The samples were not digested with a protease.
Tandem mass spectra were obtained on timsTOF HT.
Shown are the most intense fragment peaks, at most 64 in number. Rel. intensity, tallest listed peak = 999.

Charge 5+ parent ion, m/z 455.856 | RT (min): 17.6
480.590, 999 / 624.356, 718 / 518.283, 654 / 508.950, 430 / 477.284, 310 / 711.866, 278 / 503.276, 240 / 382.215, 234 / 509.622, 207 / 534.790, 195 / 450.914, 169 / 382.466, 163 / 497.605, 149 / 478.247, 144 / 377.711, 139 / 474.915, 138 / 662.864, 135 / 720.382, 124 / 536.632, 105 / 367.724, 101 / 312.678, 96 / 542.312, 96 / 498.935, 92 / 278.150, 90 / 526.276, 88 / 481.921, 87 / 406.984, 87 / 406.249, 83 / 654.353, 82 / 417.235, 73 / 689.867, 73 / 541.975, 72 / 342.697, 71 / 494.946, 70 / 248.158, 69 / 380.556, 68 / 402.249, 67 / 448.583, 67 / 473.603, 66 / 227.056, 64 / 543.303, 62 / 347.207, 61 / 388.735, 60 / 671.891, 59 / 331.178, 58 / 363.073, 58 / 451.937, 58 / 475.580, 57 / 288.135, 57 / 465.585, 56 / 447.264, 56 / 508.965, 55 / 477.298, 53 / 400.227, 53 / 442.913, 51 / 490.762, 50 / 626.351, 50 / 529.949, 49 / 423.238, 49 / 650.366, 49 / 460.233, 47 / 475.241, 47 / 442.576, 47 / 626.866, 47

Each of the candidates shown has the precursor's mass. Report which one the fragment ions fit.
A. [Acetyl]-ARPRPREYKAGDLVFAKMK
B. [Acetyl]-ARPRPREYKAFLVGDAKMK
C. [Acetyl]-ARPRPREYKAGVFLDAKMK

[Acetyl]-ARPRPREYKAGDLVFAKMK, candidate A. b and y ions matched in the spectrum: 12 for A, 6 for B and 7 for C.

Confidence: 0.99
Identified fragments: 278.150 -> y2 +MK | 406.249 -> y3 +K | 477.284 -> y4 +A | 624.356 -> y5 +F | 312.678 -> y5++ | 388.735 -> b6++ | 534.790 -> b8++ +EY | 423.238 -> b10+++ +KA | 662.864 -> b11++ +G | 720.382 -> b12++ +D | 480.590 -> b12+++ | 518.283 -> b13+++ +L | 526.276 -> b8-NH3++ | 654.353 -> b11-NH3++ | 711.866 -> b12-NH3++ | 331.178 -> internal AKM | 347.207 -> internal FAK | 478.247 -> internal FAKM